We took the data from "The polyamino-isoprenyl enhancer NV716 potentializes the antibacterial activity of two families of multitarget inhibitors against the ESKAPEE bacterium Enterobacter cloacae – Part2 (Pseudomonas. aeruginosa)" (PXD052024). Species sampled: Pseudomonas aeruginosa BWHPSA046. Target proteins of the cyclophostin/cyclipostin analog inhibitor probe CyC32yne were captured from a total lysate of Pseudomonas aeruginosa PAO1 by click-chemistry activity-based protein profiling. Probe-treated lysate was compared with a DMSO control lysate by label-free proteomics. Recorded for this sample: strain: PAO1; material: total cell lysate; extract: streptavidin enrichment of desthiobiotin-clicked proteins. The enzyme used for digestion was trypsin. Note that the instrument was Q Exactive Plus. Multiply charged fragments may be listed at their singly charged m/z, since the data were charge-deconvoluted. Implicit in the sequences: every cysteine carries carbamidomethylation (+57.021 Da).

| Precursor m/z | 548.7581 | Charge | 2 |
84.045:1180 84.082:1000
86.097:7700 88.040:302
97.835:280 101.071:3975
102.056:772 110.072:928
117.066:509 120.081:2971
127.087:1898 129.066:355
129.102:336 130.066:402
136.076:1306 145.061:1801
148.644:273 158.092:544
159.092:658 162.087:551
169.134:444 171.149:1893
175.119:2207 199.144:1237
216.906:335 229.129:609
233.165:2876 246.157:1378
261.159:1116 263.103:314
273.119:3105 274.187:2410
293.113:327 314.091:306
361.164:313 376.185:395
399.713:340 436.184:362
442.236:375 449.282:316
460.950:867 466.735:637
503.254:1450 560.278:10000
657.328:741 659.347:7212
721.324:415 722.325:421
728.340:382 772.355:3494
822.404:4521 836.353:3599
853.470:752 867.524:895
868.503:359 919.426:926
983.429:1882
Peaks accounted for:
* 86.097 = L/I immonium
* 836.353 = y7
* 772.355 = y7-CH4SO
* 120.081 = F immonium
* 233.165 = a2
* 274.187 = y2
* 175.119 = y1
* 983.429 = y8
* 503.254 = y4
* 261.159 = b2
* 919.426 = y8-CH4SO
* 657.328 = y6-CH4SO
* 158.092 = y1-NH3
* 721.324 = y6
* 376.185 = b3
* 361.164 = y6(2+)
* 88.040 = D immonium
Best hit: IFDAM[+15.9949]NDVR (prob. 99%)
Calculated monoisotopic mass: 1095.5019 Da
Explained intensity: 38%
Bonds covered: 6 of 8
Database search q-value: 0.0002
Stretches of unproven order: A4-M5, N6-D7